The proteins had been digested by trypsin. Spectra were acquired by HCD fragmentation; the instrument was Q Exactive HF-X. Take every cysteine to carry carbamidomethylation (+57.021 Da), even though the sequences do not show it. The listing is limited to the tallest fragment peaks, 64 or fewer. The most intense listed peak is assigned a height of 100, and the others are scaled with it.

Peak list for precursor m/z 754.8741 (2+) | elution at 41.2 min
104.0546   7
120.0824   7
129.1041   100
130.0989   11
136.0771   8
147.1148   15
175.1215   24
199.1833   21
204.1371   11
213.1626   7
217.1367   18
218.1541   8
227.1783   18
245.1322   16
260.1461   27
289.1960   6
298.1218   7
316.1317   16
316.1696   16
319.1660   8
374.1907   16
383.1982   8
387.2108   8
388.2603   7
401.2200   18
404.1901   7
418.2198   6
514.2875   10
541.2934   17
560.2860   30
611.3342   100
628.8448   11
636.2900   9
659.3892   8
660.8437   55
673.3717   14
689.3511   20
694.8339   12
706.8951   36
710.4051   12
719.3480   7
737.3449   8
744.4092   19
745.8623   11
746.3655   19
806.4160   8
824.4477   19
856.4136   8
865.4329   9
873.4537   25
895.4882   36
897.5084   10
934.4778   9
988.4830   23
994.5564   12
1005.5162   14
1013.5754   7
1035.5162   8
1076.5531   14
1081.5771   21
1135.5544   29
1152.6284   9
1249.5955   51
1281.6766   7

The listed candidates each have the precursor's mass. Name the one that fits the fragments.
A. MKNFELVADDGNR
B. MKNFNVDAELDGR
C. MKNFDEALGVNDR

Final answer: C, MKNFDEALGVNDR.

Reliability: near certain
Peak annotations:
175.1215,y1 +R
404.1901,y3 +ND
560.2860,y5 +GV
673.3717,y6 +L
744.4092,y7 +A
873.4537,y8 +E
988.4830,y9 +D
1135.5544,y10 +F
1249.5955,y11 +N
689.3511,y12 2+ +K
260.1461,b2 +MK
374.1907,b3 +N
636.2900,b5 +FD
745.8623,precursor-H2O 2+
746.3655,precursor-NH3 2+
104.0546,imm(M)
120.0824,imm(F)
Likely interfering peptide: ILEGTVANVPPQGGR (2+, m/z 754.42): b2 227.1783, y6 611.3342, y7 710.4051, y8 824.4477, y9 895.4882, y10 994.5564, y12 1152.6284, y13 1281.6766